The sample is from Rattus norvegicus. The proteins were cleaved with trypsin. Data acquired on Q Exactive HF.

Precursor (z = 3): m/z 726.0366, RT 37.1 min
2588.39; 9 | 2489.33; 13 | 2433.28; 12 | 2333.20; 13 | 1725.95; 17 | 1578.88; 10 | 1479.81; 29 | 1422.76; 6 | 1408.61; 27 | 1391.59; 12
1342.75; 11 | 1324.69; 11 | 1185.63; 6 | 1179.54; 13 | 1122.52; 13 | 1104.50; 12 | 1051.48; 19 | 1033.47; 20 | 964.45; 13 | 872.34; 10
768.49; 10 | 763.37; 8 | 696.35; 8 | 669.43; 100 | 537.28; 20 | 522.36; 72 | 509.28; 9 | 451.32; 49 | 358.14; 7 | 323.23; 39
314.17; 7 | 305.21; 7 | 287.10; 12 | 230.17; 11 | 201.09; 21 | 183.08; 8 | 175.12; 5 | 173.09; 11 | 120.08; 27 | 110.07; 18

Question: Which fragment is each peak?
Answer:
669.43	y3
522.36	y2
451.32	y1
1408.61	b14
120.08	Imm-F
537.28	b5
1033.47	b10-H2O
1051.48	b10
110.07	Imm-H
964.45	b9
1122.52	b11
1179.54	b12
1391.59	b14-NH3
1104.50	b11-H2O
287.10	internal-GND
768.49	y4
509.28	a5
763.37	b7
358.14	internal-AGND
305.21	whole tag

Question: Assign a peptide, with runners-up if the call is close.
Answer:
#1 LGTQHPESNSAGNDVFAK(+304.21)	99%

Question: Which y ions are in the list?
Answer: y1, y2, y3 and y4.

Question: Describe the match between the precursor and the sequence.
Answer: Calc. m/z 726.0366, error -0.1 ppm.

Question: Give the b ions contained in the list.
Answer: b5, b7, b9, b10, b11, b12 and b14.

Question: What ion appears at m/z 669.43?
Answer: Ion y3 is the peak at m/z 669.43: the last 3 residues (FAK), charge 1+.